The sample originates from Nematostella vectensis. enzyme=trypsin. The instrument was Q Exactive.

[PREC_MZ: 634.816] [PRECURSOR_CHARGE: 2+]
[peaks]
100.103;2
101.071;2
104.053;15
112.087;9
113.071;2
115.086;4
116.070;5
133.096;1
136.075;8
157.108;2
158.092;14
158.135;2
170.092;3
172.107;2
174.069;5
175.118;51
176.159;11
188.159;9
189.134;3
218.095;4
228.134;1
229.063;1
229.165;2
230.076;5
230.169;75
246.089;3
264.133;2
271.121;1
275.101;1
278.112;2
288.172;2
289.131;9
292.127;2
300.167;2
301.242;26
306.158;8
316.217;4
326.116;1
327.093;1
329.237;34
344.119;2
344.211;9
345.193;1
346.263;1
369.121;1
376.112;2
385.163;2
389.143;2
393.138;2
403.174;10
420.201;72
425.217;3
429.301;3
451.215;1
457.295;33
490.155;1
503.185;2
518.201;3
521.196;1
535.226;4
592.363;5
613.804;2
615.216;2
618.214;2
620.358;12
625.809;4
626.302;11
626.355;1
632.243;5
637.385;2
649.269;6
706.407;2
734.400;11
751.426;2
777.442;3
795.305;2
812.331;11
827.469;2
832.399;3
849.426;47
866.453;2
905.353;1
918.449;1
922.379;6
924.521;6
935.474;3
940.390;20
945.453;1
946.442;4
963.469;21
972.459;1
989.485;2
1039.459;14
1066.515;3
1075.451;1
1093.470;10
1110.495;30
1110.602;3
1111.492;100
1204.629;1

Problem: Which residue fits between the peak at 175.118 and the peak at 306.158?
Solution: It works out to 131.040, which fits methionine (M) (residue mass 131.040).

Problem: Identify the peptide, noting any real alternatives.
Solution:
#1 [TMT6plex]-VQYNDNMR [99%]

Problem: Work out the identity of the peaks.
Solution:
| m/z | ion |
|---|---|
| 175.118 | y1 |
| 306.158 | y2 |
| 420.201 | y3 |
| 535.226 | y4 |
| 649.269 | y5 |
| 812.331 | y6 |
| 940.390 | y7 |
| 329.237 | b1 |
| 457.295 | b2 |
| 620.358 | b3 |
| 734.400 | b4 |
| 849.426 | b5 |
| 963.469 | b6 |
| 157.108 | y1-H2O |
| 158.092 | y1-NH3 |
| 289.131 | y2-NH3 |
| 403.174 | y3-NH3 |
| 518.201 | y4-NH3 |
| 632.243 | y5-NH3 |
| 795.305 | y6-NH3 |
| 922.379 | y7-H2O |
| 832.399 | b5-NH3 |
| 945.453 | b6-H2O |
| 946.442 | b6-NH3 |
| 301.242 | a1 |
| 429.301 | a2 |
| 592.363 | a3 |
| 706.407 | a4 |
| 935.474 | a6 |
| 625.809 | precursor-H2O++ |
| 626.302 | precursor-NH3++ |
| 218.095 | int(NM-CO) |
| 230.076 | int(ND) |
| 246.089 | int(NM) |
| 264.133 | int(QY-CO) |
| 278.112 | int(YN) |
| 292.127 | int(QY) |
| 344.119 | int(NDN) |
| 393.138 | int(YND) |
| 521.196 | int(QYND) |
| 101.071 | immonium Q |
| 104.053 | immonium M |
| 112.087 | immonium R-NH3 |
| 136.075 | immonium Y |
| 230.169 | intact tag |

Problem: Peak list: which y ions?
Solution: y1, y2, y3, y4, y5, y6 and y7.

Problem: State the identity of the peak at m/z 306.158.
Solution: The signal at m/z 306.158 corresponds to y2, namely the last 2 residues (MR), charge 1+.

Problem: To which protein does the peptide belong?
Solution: Urocanate hydratase (NEMVEDRAFT_v1g239590, A7RNH9), residues 486 to 493.